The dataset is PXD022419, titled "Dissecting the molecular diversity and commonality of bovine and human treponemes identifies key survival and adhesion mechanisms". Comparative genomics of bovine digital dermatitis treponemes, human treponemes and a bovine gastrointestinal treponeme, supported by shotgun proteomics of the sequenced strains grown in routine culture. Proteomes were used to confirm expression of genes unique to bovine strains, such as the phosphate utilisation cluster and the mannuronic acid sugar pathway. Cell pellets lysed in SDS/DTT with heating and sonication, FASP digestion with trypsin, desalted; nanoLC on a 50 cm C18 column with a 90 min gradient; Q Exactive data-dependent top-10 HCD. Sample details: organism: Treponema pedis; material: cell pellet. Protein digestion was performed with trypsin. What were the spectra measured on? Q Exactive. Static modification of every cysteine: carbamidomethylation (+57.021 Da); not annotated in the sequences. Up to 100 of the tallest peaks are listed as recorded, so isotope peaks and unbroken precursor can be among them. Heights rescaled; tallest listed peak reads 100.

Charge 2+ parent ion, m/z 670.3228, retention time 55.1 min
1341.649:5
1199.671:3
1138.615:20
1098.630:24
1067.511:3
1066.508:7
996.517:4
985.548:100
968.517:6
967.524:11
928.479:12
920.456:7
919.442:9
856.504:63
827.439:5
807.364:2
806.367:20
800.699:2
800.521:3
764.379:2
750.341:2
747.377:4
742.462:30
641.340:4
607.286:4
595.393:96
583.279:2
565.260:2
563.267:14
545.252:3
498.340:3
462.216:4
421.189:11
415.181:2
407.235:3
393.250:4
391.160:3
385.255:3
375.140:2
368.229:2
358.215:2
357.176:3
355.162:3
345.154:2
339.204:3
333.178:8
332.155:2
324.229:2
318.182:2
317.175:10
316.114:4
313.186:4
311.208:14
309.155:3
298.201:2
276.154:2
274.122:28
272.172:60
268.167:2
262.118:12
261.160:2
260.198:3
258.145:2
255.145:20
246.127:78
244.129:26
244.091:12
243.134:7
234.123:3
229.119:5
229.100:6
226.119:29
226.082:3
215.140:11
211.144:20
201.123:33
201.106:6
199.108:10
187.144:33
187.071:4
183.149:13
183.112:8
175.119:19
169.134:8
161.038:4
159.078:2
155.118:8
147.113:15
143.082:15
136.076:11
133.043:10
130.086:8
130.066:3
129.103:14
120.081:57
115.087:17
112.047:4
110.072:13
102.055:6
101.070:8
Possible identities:
1) CLFLGWTEGEK (prob. 99%)
Modifications: only the fixed ones
Molecular formula: C61H90N14O18S
Calculated monoisotopic mass: 1338.6278 Da
Neutral mass: 1338.631 Da
Stretches of unproven order: C1-L2, G5-W6
Labelled peaks: 102.055: imm. E; 120.081: imm. F; 129.103: y1-H2O; 130.086: y1-NH3; 133.043: a1; 147.113: y1; 246.127: a2; 258.145: y2-H2O; 274.122: b2; 276.154: y2; 316.114: internal EGE; 318.182: internal FLG; 333.178: y3; 345.154: internal GWT; 421.189: b3; 462.216: y4; 545.252: y5-H2O; 563.267: y5; 806.367: y7; 807.364: y7 isotope; 919.442: y8; 1066.508: y9; 1067.511: y9 isotope